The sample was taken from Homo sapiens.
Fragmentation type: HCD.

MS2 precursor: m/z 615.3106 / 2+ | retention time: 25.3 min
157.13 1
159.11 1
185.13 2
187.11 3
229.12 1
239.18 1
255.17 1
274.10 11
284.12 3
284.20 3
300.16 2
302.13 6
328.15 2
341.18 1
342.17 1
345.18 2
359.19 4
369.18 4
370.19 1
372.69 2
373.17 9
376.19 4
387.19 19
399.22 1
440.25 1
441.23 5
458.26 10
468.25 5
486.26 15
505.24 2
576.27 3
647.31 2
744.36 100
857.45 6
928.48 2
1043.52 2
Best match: VSDALPAAEGGSR (confidence 99%)
Matched intensity: 90%; Bond coverage: 8 of 12; Measured neutral mass: 1228.607 Da; Stretches of unproven order: V1-S2, G10-R13
Peaks accounted for: internal-AL-CO at 157.13 | a2+ at 159.11 | internal-AL at 185.13 | b2+ at 187.11 | internal-SDA at 274.10 | b3-H2O+ at 284.12 | internal-DAL at 300.16 | b3+ at 302.13 | a4+ at 345.18 | internal-PAAE at 369.18 | y8++ at 372.69 | b4+ at 373.17 | y4+ at 376.19 | internal-SDAL at 387.19 | a5+ at 458.26 | b5-H2O+ at 468.25 | b5+ at 486.26 | y5+ at 505.24 | y6+ at 576.27 | y7+ at 647.31 | y8+ at 744.36 | y9+ at 857.45 | y10+ at 928.48 | y11+ at 1043.52